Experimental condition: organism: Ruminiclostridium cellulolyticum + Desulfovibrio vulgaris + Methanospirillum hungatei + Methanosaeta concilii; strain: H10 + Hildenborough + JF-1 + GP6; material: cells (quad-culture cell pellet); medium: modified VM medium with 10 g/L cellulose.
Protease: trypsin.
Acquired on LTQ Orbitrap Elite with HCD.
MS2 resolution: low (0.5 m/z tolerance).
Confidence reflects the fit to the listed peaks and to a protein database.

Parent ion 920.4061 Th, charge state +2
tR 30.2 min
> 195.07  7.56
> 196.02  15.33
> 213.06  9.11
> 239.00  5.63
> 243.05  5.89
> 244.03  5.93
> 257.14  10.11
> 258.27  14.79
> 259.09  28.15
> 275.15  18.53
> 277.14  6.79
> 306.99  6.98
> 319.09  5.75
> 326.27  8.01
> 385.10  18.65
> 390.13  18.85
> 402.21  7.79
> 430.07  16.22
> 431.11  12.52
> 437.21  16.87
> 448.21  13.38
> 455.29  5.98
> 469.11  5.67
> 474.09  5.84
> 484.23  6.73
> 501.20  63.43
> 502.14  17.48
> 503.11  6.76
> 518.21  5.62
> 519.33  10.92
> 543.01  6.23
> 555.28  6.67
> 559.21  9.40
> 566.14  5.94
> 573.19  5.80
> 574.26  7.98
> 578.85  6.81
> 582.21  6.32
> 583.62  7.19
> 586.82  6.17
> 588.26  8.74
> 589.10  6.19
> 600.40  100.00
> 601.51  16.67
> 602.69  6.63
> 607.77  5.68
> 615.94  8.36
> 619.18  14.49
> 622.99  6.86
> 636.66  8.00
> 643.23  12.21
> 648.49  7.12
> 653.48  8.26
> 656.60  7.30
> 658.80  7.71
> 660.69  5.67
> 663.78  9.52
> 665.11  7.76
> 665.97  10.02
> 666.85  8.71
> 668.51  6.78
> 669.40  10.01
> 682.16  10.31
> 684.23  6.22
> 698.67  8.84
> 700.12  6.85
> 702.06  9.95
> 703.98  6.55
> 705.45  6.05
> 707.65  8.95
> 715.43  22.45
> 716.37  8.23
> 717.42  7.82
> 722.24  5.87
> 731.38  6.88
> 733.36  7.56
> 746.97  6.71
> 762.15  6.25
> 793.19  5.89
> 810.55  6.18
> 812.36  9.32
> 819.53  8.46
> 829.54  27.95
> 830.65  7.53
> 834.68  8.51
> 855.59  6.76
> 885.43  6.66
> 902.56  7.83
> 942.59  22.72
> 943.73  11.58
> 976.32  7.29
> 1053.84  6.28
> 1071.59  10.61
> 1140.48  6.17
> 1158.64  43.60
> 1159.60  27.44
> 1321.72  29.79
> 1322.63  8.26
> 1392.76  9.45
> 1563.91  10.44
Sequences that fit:
1. EM[Oxidation]GNAYSELNDPIDQK [almost certain]
Mods: oxidation on M2 | Theoretical neutral mass: 1838.7993 Da | Precursor mass error: -0.9 ppm | Share of listed intensity explained: 48% | Bond coverage: 11 of 15 | Protein: Lysine--tRNA ligase (lysS, B8I5W4) | Species: Ruminiclostridium cellulolyticum | Order not fixed by the main ion series: E1-M2, G3-N4, P12-I13, Q15-K16
Assignments:
275.15 → y2
390.13 → y3
600.40 → y5
715.43 → y6
829.54 → y7
942.59 → y8
1071.59 → y9
1158.64 → y10
1321.72 → y11
1392.76 → y12
1563.91 → y14
277.14 → b2
448.21 → b4
519.33 → b5
257.14 → y2-H2O
258.27 → y2-NH3
812.36 → y7-NH3
259.09 → b2-H2O
501.20 → b5-H2O
601.51 → y5 13C
716.37 → y6 13C
830.65 → y7 13C
943.73 → y8 13C
1159.60 → y10 13C
1322.63 → y11 13C